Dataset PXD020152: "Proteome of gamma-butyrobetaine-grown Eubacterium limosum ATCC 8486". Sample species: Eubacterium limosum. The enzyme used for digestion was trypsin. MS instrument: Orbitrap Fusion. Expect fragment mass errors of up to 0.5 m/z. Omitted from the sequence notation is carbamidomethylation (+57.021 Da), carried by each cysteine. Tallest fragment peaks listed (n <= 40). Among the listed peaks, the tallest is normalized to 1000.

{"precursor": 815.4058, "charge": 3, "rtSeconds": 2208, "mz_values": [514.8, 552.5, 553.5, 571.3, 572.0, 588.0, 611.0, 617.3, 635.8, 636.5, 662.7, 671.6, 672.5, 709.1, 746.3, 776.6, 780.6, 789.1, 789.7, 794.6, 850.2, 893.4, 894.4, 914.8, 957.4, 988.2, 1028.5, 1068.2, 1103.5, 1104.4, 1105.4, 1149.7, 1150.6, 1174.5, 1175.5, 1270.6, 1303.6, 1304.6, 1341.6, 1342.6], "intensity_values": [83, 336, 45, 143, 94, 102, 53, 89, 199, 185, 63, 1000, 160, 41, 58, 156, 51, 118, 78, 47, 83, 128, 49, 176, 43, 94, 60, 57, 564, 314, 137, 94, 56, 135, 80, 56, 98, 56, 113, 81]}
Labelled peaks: 514.8 b9++; 552.5 y8++; 571.3 b10++; 588.0 y9++; 617.3 y4; 635.8 b11++; 671.6 b12++; 709.1 y11++; 746.3 y5; 776.6 b14++; 850.2 b15++; 893.4 y6; 894.4 y6 isotope; 914.8 b16++; 988.2 b17++; 1028.5 b9; 1068.2 b18++; 1103.5 y8; 1104.4 y8 isotope; 1149.7 b19++; 1174.5 y9; 1175.5 y9 isotope; 1270.6 b11; 1303.6 y10; 1304.6 y10 isotope; 1341.6 b12; 1342.6 b12 isotope
Putative peptide: RLPFEEGQALEAPIFEFCYK (high)
Chemical formula: C114H166N26O32S
Theoretical neutral mass: 2443.1882 Da
Precursor error: +3.0 ppm
Protein match: Phosphoribosylaminoimidazole-succinocarboxamide synthase (purC, A0AAC9QVI7)
Neutral mass: 2443.196 Da